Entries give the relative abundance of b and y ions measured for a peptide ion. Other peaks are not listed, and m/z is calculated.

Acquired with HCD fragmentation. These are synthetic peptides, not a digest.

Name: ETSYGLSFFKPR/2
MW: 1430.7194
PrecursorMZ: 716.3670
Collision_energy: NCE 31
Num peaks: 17
175.12 34 y1
231.10 14 b2
272.17 100 y2
318.13 4 b3
391.22 1 y6 2+
400.27 6 y3
476.27 12 y8 2+
547.34 9 y4
557.81 16 y9 2+
601.32 28 y10 2+
651.85 5 y11 2+
694.40 19 y5
781.44 34 y6
894.52 20 y7
951.54 43 y8
1114.60 9 y9
1201.64 8 y10

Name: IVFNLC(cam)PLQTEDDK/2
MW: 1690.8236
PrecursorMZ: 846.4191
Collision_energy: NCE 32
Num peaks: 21
147.11 7 y1
213.16 66 b2
262.14 15 y2
360.23 8 b3
377.17 11 y3
473.23 5 y8 2+
474.27 15 b4
506.21 12 y4
553.25 7 y9 2+
587.36 11 b5
607.26 23 y5
735.32 13 y6
747.39 3 b6
848.40 8 y7
945.45 100 y8
1105.48 37 y9
1218.57 12 y10
1315.67 1 b11
1332.61 7 y11
1479.68 11 y12
1578.75 1 y13

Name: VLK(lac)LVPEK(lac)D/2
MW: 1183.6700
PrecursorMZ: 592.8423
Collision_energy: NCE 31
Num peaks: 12
134.04 8 y1
213.16 13 b2
330.17 8 y5 2+
334.16 82 y2
413.28 100 b3
463.20 6 y3
526.36 52 b4
543.31 1 y8 2+
560.26 77 y4
625.43 33 b5
659.32 4 y5
851.52 1 b7

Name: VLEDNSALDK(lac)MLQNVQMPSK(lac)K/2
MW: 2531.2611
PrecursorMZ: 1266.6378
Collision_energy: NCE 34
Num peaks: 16
147.11 5 y1
213.16 10 b2
342.20 3 b3
347.23 18 y2
434.26 11 y3
531.31 100 y4
662.35 22 y5
729.34 3 b7
790.41 14 y6
889.48 9 y7
957.45 3 b9
1003.52 11 y8
1131.58 6 y9
1244.67 9 y10
1375.71 7 y11
1575.82 4 y12

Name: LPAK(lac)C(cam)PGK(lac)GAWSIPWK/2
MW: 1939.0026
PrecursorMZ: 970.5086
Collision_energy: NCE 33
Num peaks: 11
147.11 24 y1
211.14 23 b2
282.18 10 b3
333.19 23 y2
430.24 100 y3
482.30 25 b4
944.50 10 y8
1053.54 14 b9
1144.61 9 y9
1201.64 8 y10
1298.69 45 y11

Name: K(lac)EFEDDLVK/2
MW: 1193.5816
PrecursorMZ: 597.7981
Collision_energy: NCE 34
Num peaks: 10
147.11 50 y1
246.18 22 y2
330.17 40 b2
359.27 15 y3
474.29 13 y4
477.23 13 b3
589.32 13 y5
718.36 14 y6
865.43 100 y7
994.47 36 y8

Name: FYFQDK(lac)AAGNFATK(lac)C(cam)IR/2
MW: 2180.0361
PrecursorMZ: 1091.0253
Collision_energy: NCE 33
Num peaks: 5
175.12 97 y1
288.20 37 y2
311.14 100 b2
458.21 19 b3
1138.57 56 y9

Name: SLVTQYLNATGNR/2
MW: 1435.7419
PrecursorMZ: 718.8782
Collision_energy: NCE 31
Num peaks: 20
175.12 60 y1
201.12 100 b2
289.16 4 y2
300.19 18 b3
346.18 21 y3
401.24 15 b4
447.23 15 y4
518.27 19 y5
529.30 5 b5
569.29 12 y10 2+
632.31 28 y6
692.36 3 b6
745.40 50 y7
908.46 65 y8
919.49 3 b8
990.53 2 b9
1036.52 23 y9
1137.56 34 y10
1236.63 11 y11
1262.64 1 b12

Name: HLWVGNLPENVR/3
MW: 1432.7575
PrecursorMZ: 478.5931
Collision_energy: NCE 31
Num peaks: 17
175.12 29 y1
251.15 15 b2
268.65 1 b4 2+
274.19 1 y2
297.16 2 b5 2+
307.67 37 y5 2+
388.23 14 y3
437.23 16 b3
517.27 18 y4
536.30 8 b4
593.32 9 b5
614.33 100 y5
707.36 31 b6
727.41 3 y6
820.45 10 b7
841.45 1 y7
898.47 1 y8

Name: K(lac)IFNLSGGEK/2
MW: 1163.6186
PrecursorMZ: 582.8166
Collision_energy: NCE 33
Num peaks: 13
147.11 10 y1
276.16 2 y2
314.21 14 b2
333.18 4 y3
390.20 12 y4
461.28 3 b3
477.23 20 y5
575.32 1 b4
590.31 13 y6
688.40 1 b5
704.36 29 y7
851.43 100 y8
964.51 17 y9

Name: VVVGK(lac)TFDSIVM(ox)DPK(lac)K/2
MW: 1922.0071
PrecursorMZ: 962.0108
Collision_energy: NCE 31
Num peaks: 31
147.11 21 y1
199.14 100 b2
298.21 12 b3
347.23 11 y2
355.23 10 b4
444.28 86 y3
503.27 1 b9 2+
503.27 1 y8 2+
555.35 8 b5
559.31 23 y4
560.78 1 y9 2+
634.32 1 y10 2+
656.40 4 b6
684.84 2 y11 2+
706.34 26 y5
784.90 1 y12 2+
805.41 27 y6
813.41 4 y13 2+
862.94 1 y14 2+
918.49 16 b8
918.50 16 y7
1005.53 23 b9
1005.53 23 y8
1118.61 1 b10
1120.56 26 y9
1267.62 27 y10
1368.67 31 y11
1479.74 1 b13
1568.79 1 y12
1625.81 6 y13
1724.88 2 y14

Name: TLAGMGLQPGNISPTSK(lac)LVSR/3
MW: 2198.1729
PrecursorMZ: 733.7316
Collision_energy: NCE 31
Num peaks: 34
175.12 47 y1
215.14 51 b2
237.66 1 y4 2+
262.15 17 y2
286.18 11 b3
343.20 11 b4
361.22 12 y3
431.75 2 y7 2+
474.24 7 b5
474.30 9 y4
480.28 31 y8 2+
523.80 10 y9 2+
637.36 1 y11 2+
644.34 7 b7
674.42 3 y5
714.40 19 y13 2+
761.45 22 y6
772.40 14 b8
862.50 13 y7
863.45 4 b17 2+
869.45 1 b9
919.99 2 b18 2+
957.51 1 y18 2+
959.55 100 y8
969.52 1 b19 2+
1040.52 6 b11
1046.58 50 y9
1153.60 2 b12
1159.67 5 y10
1273.71 3 y11
1330.73 4 y12
1337.69 2 b14
1427.79 7 y13
1555.84 1 y14